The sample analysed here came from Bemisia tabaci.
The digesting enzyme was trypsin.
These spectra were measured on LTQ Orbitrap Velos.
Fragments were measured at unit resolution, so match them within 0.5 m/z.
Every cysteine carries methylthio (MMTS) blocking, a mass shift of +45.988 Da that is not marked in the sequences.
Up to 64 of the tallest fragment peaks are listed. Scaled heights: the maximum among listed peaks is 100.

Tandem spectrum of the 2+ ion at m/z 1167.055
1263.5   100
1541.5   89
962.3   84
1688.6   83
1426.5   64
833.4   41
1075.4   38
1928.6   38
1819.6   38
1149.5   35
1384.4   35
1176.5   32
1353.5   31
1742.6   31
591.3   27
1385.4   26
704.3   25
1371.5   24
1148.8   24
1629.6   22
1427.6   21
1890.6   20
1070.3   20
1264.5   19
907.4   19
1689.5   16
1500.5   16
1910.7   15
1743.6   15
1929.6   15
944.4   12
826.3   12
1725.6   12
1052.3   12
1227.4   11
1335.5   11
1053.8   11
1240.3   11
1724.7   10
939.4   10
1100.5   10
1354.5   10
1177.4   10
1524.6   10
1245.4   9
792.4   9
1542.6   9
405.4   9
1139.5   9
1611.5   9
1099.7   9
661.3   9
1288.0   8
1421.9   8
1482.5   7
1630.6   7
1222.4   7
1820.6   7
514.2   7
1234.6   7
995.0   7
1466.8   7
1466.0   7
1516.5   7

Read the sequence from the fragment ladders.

Charge 2+ and m/z 1167.055 put the neutral mass of the precursor at 2332.095 Da.

Take water plus a proton (19.018) as the start and read the y series from the C-terminus:
y(n) 591.3: +572.3 = a stretch of undetermined residues
y(n) 704.3: +113.0 = L/I
y(n) 833.4: +129.1 = E
y(n) 962.3: +128.9 = E
y(n) 1075.4: +113.1 = L/I
y(n) 1176.5: +101.1 = T
y(n) 1263.5: +87.0 = S
y(n) 1426.5: +163.0 = Y
y(n) 1541.5: +115.0 = D
y(n) 1688.6: +147.1 = F
y(n) 1819.6: +131.0 = M
y(n) 1890.6: +71.0 = A
Final y -> MH+: 442.5 = a stretch of undetermined residues

b series | from N-terminus | start H+ (1.007):
b(n) 514.2: +513.2 = a stretch of undetermined residues
b(n) 792.4: +278.2 = a gap that could be C(+45.99) + E, or D + Y, or F + M, or M + M(+15.99)
b(n) 907.4: +115.0 = D
b(n) 1070.3: +162.9 = Y
b(n) 1371.5: +301.2 = a gap that could be D + W
b(n) 1500.5: +129.0 = E
b(n) 1629.6: +129.1 = E
b(n) 1742.6: +113.0 = L/I
b(n) 1928.6: +186.0 = W
Remainder from the last b ion to MH+ minus water: 386.5 = a stretch of undetermined residues

Combined: {442.5}AMFDYSTLEELW{386.5}. These steps give only the mass of each gap. Each L may be isoleucine.

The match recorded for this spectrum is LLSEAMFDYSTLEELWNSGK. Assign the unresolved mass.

Gap 442.5 -> LLSE (442.243)
Gap 386.5 -> NSGK (386.191)
Total: 2332.093 Da calculated, 2332.095 Da from the precursor.

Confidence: secure, 99%
Assignments:
mz,ion
591.3,y5
704.3,y6
833.4,y7
962.3,y8
1075.4,y9
1176.5,y10
1263.5,y11
1426.5,y12
1541.5,y13
1688.6,y14
1819.6,y15
1890.6,y16
1053.8,y18^2
514.2,b5
792.4,b7
907.4,b8
1070.3,b9
1371.5,b12
1500.5,b13
1629.6,b14
1742.6,b15
1928.6,b16
944.4,y8-H2O
1245.4,y11-H2O
1524.6,y13-NH3
1052.3,b9-H2O
1139.5,b10-H2O
1240.3,b11-H2O
1353.5,b12-H2O
1482.5,b13-H2O
1611.5,b14-H2O
1724.7,b15-H2O
1910.7,b16-H2O
1177.4,y10 13C
1264.5,y11 13C
1354.5,b12-H2O 13C
1427.6,y12 13C
1542.6,y13 13C
1630.6,b14 13C
1689.5,y14 13C
1725.6,b15-H2O 13C
1743.6,b15 13C
1820.6,y15 13C
1929.6,b16 13C